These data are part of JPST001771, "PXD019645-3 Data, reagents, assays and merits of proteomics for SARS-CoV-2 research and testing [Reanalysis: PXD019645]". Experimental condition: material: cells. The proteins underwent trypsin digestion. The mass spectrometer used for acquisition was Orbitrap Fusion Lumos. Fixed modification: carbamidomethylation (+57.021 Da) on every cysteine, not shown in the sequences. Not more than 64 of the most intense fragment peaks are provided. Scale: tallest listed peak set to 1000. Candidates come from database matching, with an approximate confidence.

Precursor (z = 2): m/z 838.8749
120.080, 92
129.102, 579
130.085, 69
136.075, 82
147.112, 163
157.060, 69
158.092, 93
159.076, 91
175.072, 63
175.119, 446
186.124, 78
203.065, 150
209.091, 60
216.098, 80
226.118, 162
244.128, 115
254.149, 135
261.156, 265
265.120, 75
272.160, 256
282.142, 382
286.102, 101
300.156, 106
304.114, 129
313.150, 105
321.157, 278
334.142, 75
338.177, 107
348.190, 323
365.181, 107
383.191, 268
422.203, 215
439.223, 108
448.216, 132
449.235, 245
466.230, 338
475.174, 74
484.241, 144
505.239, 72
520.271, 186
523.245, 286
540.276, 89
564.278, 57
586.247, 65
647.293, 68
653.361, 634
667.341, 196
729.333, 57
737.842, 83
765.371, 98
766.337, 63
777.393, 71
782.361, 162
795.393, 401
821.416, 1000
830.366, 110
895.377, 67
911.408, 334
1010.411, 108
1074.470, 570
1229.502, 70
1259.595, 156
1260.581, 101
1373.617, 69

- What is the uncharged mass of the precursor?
  Computed: 1675.735 Da. Method: (m/z − 1.00728) × 2.

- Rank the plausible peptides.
  SDTNGKYEDFATSNK - confident

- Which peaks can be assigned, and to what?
  Imm-F (120.08), y1-H2O (129.10), y1-NH3 (130.09), Imm-Y (136.08), y1 (147.11), a2 (175.07), b2 (203.07), y2-NH3 (244.13), y2 (261.16), b3-H2O (286.10), b3 (304.11), int. DFA (334.14), y3 (348.19), y4 (449.24), b5 (475.17), y5 (520.27), b6-NH3 (586.25), y6 (667.34), y13-NH3++ (729.33), y13++ (737.84), b7 (766.34), y7 (782.36), prec-NH3++ (830.37), b8 (895.38), y8 (911.41), b9 (1010.41), y9 (1074.47), y11 (1259.60), y12 (1373.62)

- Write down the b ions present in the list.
  b2, b3, b5, b7, b8 and b9.

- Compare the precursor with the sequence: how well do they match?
  Using the theoretical m/z of 838.8736, one obtains an error of +1.6 ppm.